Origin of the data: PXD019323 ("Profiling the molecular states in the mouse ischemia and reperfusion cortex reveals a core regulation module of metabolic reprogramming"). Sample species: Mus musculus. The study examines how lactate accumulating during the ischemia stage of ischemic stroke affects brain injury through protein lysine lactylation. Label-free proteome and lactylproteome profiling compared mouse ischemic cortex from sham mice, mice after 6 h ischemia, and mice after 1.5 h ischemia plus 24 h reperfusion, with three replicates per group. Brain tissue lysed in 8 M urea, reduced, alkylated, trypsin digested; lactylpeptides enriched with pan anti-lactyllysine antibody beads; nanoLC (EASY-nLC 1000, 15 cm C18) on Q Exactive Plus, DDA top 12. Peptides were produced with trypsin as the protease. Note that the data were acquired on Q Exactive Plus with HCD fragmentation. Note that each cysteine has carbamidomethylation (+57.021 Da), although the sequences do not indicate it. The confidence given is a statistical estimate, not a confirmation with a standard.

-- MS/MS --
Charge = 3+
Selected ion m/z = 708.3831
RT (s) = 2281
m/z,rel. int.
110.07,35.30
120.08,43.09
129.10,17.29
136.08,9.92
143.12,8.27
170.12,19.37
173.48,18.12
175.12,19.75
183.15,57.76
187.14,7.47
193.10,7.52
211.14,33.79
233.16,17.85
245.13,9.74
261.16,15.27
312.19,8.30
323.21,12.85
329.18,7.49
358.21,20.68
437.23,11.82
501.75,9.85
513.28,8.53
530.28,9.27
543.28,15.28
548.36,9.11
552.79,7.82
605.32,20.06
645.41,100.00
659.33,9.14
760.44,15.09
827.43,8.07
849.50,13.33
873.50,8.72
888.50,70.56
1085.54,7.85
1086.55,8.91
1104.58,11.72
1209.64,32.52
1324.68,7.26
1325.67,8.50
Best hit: GVVHHEK(+86.04)ETFLDPFILR
P(correct): 90%
Lower-ranked matches: -
Calculated monoisotopic mass: 2122.1211 Da | Precursor error: +3.0 ppm | Share of listed intensity explained: 51% | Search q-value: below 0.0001 | Protein's organism: Mus musculus | Precursor neutral mass: 2122.127 Da | Order not shown by the fragments: G1-H5, T9-L11, F14-L16
Labelled peaks: imm(H) = 110.07, imm(F) = 120.08, a2 = 129.10, y1 = 175.12, int FL-28 = 233.16, int PF = 245.13, int FL = 261.16, y5(2+) = 323.21, int PFI = 358.21, b7(2+) = 437.23, b8(2+) = 501.75, b5 = 530.28, b9-18(2+) = 543.28, y4 = 548.36, y5 = 645.41, b6 = 659.33, y6 = 760.44, b9-18 = 1085.54, b9-18 iso1 = 1086.55